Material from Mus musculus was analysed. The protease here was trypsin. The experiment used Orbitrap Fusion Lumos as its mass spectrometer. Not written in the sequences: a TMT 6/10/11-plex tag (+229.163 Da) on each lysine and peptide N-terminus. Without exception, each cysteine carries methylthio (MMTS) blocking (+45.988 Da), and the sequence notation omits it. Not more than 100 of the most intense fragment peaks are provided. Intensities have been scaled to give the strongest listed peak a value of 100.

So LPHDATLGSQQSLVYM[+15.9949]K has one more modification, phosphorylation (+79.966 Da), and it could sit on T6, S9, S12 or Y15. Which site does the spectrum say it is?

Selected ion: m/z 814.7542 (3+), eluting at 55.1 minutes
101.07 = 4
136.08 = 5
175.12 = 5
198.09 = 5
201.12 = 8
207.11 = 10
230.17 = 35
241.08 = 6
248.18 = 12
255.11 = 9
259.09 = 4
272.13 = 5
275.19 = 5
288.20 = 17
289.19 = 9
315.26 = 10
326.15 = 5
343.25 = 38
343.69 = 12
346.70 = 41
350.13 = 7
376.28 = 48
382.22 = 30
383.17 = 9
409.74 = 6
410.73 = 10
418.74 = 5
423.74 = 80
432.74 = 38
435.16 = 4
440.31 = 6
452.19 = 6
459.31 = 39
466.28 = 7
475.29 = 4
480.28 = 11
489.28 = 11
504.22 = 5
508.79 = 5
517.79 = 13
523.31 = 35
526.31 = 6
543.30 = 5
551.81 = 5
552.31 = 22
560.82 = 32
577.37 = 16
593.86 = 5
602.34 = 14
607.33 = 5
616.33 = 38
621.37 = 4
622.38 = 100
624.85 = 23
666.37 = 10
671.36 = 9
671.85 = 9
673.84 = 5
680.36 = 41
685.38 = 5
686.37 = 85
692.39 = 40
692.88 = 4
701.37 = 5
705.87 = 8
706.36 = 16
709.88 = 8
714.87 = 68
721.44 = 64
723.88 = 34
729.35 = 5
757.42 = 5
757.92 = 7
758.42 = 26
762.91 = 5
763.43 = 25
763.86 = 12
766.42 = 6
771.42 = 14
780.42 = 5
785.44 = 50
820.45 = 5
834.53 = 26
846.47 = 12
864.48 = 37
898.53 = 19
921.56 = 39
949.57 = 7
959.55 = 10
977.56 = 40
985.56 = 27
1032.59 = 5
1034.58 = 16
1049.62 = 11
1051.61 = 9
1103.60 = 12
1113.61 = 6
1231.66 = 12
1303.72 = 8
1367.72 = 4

b6++ at 432.74, b6 at 864.48 and b7 at 977.56 can be explained by S9 but not by T6. Supporting ion data: b11++ at 729.35, y6 at 985.56 and y7 at 1113.61. Fit: S9, not S12. The ion evidence from y3 at 686.37, y4 at 785.44 and y6 at 985.56 matches a modified S9 and not a modification on Y15. Modified at S9: LPHDATLGS[+79.9663]QQSLVYM[+15.9949]K.

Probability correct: 99%
Peak labels: imm(Q) (101.07); imm(Y) (136.08); int SL (201.12); tag ion (230.17); b3++ (289.19); a1 (315.26); b1 (343.25); y3++ (343.69); b4++ (346.70); y1 (376.28); b5++ (382.22); b6-H2O++ (423.74); b6++ (432.74); b2 (440.31); y2-CH4SO (459.31); b7-H2O++ (480.28); b7++ (489.28); b8-H2O++ (508.79); b8++ (517.79); y2 (523.31); b9-H3PO4++ (552.31); b3 (577.37); b10-H3PO4++ (616.33); y3-CH4SO (622.38); b11-H3PO4++ (680.36); y3 (686.37); b4 (692.39); y4-CH4SO (721.44); b12-H3PO4++ (723.88); b11++ (729.35); b5 (763.43); b12-H2O++ (763.86); b13-H3PO4++ (780.42); y4 (785.44); y5-CH4SO (834.53); b6-H2O (846.47); b6 (864.48); y5 (898.53); y6-CH4SO (921.56); a7 (949.57); b7-H2O (959.55); b7 (977.56); y6 (985.56); b8 (1034.58); y7-CH4SO (1049.62); b9-H3PO4 (1103.60); y7 (1113.61); b10-H3PO4 (1231.66); y10-H3PO4 (1367.72)